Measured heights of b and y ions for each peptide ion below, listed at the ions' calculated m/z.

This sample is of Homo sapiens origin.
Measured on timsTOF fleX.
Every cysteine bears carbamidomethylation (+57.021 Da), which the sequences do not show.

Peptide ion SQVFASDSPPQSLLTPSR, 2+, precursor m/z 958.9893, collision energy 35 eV
[
462.235 (731) b4
620.304 (756) b6
686.420 (1000) y6
998.563 (580) y9
1455.744 (185) y14
1457.727 (664) b14
]

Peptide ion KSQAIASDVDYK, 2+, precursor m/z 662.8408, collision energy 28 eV
[
344.193 (883) b3
528.314 (1000) b5
797.368 (404) y7
801.410 (702) b8
910.452 (787) y8
1015.505 (542) b10
1109.547 (202) y10
1196.579 (245) y11
]

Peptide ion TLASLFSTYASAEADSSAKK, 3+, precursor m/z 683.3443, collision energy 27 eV
[
286.176 (355) b3
373.208 (500) b4
520.309 (306) y5
532.765 (661) y11^2+
633.361 (718) b6
706.373 (516) y7
781.870 (1000) y15^2+
835.416 (105) y8
838.412 (516) y16^2+
881.928 (758) y17^2+
917.447 (653) y18^2+
993.485 (524) y10
1064.522 (532) y11
]

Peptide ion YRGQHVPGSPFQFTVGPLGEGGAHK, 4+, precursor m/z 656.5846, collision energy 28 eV
[
321.659 (795) b5^2+
355.209 (146) y3
371.193 (429) b6^2+
384.704 (299) y8^2+
433.230 (515) y9^2+
461.741 (866) y10^2+
469.252 (403) y5
491.746 (507) b9^2+
505.252 (101) b4
511.275 (321) y11^2+
540.273 (597) b10^2+
561.799 (556) y12^2+
598.294 (112) y6
613.807 (265) b11^2+
635.333 (362) y13^2+
642.311 (649) b5
655.316 (313) y7
677.836 (757) b12^2+
741.379 (563) b6
751.370 (347) b13^2+
768.400 (437) y8
801.894 (582) b14^2+
851.428 (228) b15^2+
864.939 (317) y17^2+
865.453 (228) y9
879.939 (340) b16^2+
893.450 (78) y18^2+
895.453 (82) b8
922.474 (485) y10
941.976 (1000) y19^2+
982.485 (205) b9
991.510 (112) y20^2+
1021.543 (429) y11
1122.590 (250) y12
1269.659 (246) y13
]

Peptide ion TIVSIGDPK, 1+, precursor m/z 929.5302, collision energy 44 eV
[
244.166 (936) y2
314.207 (1000) b3
416.214 (513) y4
616.330 (154) y6
686.372 (897) b7
]

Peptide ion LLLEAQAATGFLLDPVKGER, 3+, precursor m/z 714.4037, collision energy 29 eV
[
227.175 (397) b2
343.203 (417) y6^2+
469.302 (231) b4
489.278 (150) y4
540.339 (287) b5
666.370 (373) y12^2+
668.398 (73) b6
685.399 (316) y6
701.888 (490) y13^2+
737.407 (433) y14^2+
739.435 (381) b7
800.426 (255) y7
801.436 (510) y15^2+
810.472 (243) b8
836.954 (211) y16^2+
901.476 (1000) y17^2+
913.510 (251) y8
958.018 (599) y18^2+
1014.560 (296) y19^2+
1026.594 (162) y9
1173.663 (243) y10
1228.694 (263) b12
1230.684 (162) y11
1331.732 (206) y12
]

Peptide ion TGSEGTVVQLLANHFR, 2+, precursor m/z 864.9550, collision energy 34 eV
[
644.326 (969) y5
757.410 (938) y6
859.416 (344) b9
870.494 (688) y7
972.500 (1000) b10
1085.584 (312) b11
1156.621 (625) b12
1297.738 (359) y11
]

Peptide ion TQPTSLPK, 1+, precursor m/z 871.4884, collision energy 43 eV
[
444.282 (955) y4
545.329 (894) y5
628.330 (651) b6
642.382 (1000) y6
725.383 (394) b7
]

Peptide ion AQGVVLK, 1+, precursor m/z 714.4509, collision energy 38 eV
[
257.124 (565) b3
356.193 (1000) b4
359.265 (891) y3
455.261 (446) b5
515.355 (891) y5
568.345 (554) b6
]

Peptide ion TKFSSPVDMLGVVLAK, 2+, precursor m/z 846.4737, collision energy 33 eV
[
377.218 (986) b3
551.282 (271) b5
586.392 (1000) y6
747.404 (686) b7
830.517 (600) y8
1044.612 (671) y10
]

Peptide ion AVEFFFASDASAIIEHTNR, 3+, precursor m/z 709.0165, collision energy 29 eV
[
527.268 (539) y4
692.844 (1000) y13^2+
741.361 (346) b6
766.379 (923) y14^2+
882.479 (256) y7
913.447 (795) y16^2+
977.968 (705) y17^2+
]

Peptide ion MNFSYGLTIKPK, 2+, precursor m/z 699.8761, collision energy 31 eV
[
244.166 (476) y2
246.091 (561) b2
372.261 (354) y3
480.191 (659) b4
586.392 (439) y5
700.276 (488) b6
756.498 (1000) y7
813.360 (695) b7
919.561 (287) y8
1006.593 (342) y9
1027.492 (335) b9
1153.662 (183) y10
1267.704 (390) y11
]